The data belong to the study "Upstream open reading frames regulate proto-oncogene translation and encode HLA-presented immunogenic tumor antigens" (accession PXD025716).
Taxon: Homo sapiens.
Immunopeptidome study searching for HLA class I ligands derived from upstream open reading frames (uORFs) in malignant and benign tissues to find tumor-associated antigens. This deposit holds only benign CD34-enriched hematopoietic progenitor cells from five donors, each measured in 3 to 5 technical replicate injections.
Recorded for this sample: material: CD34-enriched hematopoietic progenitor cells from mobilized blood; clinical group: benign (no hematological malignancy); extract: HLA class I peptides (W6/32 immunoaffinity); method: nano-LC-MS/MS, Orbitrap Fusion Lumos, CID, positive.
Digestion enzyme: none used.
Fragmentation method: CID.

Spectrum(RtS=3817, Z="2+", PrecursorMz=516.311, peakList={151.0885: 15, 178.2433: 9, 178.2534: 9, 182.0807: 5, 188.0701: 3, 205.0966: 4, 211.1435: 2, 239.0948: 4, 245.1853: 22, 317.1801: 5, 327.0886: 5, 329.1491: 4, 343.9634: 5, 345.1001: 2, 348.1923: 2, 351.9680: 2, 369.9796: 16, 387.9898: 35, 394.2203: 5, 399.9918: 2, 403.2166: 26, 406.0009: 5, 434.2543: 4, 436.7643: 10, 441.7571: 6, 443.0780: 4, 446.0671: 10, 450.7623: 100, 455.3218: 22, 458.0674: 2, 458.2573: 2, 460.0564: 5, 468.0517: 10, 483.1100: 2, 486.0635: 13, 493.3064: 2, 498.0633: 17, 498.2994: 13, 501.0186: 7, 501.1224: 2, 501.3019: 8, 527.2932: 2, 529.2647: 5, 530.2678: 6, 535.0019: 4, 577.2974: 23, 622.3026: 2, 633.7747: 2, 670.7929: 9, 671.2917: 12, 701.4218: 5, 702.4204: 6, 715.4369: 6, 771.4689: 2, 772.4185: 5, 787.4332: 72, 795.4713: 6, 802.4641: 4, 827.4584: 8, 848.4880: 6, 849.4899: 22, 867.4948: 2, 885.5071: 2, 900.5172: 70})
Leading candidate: KTSPYPIIL 0.99
Mods: none
Calculated mass: 1030.6063 Da
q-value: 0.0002
Protein: 1-phosphatidylinositol 4,5-bisphosphate phosphodiesterase beta-2 (PLCB2, Q00722)
Taxon: Homo sapiens
Precursor neutral mass: 1030.607 Da
Residues the ladder does not order: K1-T2, P4-Y5, P6-I7
Annotation:
y2 +IL: 245.19
y4 +PI: 455.32
y6 +PY: 715.44
y7 +S: 802.46
b3 +KTS: 317.18
b5 +PY: 577.30
b7 +PI: 787.43
b7++: 394.22
b8 +I: 900.52
b8++: 450.76
y8-H2O: 885.51
b8-H2O++: 441.76
internal-PI: 211.14